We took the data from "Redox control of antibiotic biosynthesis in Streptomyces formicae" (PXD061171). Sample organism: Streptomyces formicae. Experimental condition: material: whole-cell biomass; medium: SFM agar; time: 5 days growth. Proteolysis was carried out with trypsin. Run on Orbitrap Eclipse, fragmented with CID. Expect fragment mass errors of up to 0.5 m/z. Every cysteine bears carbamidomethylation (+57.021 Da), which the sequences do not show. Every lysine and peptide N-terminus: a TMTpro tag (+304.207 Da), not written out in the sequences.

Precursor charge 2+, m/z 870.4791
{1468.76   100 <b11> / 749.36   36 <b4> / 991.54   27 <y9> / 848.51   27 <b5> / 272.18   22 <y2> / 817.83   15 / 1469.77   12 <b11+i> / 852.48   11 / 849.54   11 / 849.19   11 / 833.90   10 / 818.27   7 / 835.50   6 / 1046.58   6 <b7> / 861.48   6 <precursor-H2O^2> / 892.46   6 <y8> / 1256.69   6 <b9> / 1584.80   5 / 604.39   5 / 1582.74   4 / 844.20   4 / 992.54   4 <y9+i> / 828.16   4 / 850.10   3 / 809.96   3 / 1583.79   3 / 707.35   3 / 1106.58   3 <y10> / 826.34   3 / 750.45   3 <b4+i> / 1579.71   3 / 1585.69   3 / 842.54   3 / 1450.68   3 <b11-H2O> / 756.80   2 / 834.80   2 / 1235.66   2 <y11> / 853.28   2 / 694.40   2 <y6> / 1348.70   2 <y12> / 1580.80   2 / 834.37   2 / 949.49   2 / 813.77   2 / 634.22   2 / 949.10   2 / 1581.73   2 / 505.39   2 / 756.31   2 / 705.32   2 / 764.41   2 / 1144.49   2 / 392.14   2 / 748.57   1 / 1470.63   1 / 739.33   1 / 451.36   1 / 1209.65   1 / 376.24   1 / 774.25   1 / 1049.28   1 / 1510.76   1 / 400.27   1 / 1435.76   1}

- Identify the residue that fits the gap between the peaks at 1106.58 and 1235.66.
  It works out to 129.08, which fits glutamate (E) (residue mass 129.04).

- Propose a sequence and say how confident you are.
  SIEDVPTPLPDPR 0.99

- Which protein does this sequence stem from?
  Transglutaminase-like enzyme, putative cysteine protease (KY5_2076, A0A291Q6M9), residues 321 to 333.

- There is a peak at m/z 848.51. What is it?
  You are looking at b5 at m/z 848.51, which corresponds to the first 5 residues (SIEDV), charge 1+.

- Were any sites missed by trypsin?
  No site was missed.